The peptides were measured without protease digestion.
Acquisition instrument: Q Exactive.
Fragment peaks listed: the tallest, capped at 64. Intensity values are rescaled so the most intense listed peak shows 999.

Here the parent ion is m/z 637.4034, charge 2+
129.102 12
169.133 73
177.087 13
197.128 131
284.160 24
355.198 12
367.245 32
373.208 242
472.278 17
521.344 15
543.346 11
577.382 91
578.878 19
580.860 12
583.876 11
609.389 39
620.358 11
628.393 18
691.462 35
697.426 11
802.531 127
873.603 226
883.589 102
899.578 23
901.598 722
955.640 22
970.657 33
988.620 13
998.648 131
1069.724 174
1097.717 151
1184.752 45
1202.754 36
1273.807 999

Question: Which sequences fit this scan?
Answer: LPRPIPKVPVSA
Probability: 99%
Other candidates: none close

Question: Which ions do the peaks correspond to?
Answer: 177.087 is y2, 373.208 is y4, 472.278 is y5, 697.426 is y7, 580.860 is y11^2+, 367.245 is b3, 577.382 is b5, 802.531 is b7, 901.598 is b8, 998.648 is b9, 1097.717 is b10, 1184.752 is b11, 355.198 is y4-H2O, 883.589 is b8-H2O, 583.876 is b11-H2O^2+, 873.603 is a8, 970.657 is a9, 1069.724 is a10, 628.393 is p-H2O^2+, 169.133 is internal-VP-CO, 197.128 is internal-VP, 284.160 is internal-PVS, 521.344 is internal-PKVPV

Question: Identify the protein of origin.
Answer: E3 ubiquitin-protein ligase CBL (CBL, P22681), residues 591 to 602.